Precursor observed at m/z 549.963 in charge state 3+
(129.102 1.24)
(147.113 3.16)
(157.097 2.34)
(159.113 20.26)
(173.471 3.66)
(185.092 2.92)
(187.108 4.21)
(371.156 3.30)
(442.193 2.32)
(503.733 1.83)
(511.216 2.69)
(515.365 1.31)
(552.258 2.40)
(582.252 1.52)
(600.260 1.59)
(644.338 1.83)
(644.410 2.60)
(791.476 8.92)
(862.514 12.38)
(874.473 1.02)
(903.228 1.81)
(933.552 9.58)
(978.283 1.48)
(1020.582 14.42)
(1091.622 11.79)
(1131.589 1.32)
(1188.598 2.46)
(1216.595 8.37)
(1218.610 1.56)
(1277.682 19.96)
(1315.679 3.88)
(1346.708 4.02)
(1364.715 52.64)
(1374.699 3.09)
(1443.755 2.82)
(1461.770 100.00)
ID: SVPSGEASAAFERLVK
Confidence: near certain
Modified residues: none
Elemental formula: C72H118N20O24
Calculated monoisotopic mass: 1646.8628 Da
Intensity explained: 87%
Backbone bonds with an ion: 11 of 15
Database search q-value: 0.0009
Taxon: Homo sapiens
Observed mass: 1646.867 Da
Order not shown by the fragments: S1-V2, G5-E6, R13-V15
Assignments:
* 147.113 = y1 +K
* 515.365 = y4 +RLV
* 644.410 = y5 +E
* 791.476 = y6 +F
* 862.514 = y7 +A
* 933.552 = y8 +A
* 1020.582 = y9 +S
* 1091.622 = y10 +A
* 1277.682 = y12 +GE
* 1364.715 = y13 +S
* 1461.770 = y14 +P
* 187.108 = b2 +SV
* 129.102 = y1-H2O
* 1346.708 = y13-H2O
* 1443.755 = y14-H2O
* 159.113 = a2
* 157.097 = internal-PS-CO
* 185.092 = internal-PS
* 371.156 = internal-PSGE
* 442.193 = internal-PSGEA

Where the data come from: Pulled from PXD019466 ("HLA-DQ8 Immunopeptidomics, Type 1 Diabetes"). Sample origin: Homo sapiens. The sample: material: B lymphoblastoid cells (EBV-transformed), HLA-DQ8 immunopurified peptides; extract: anti-HLA-DQ immunoaffinity, acid elution. Protease: none. Analysis was carried out on Orbitrap Fusion.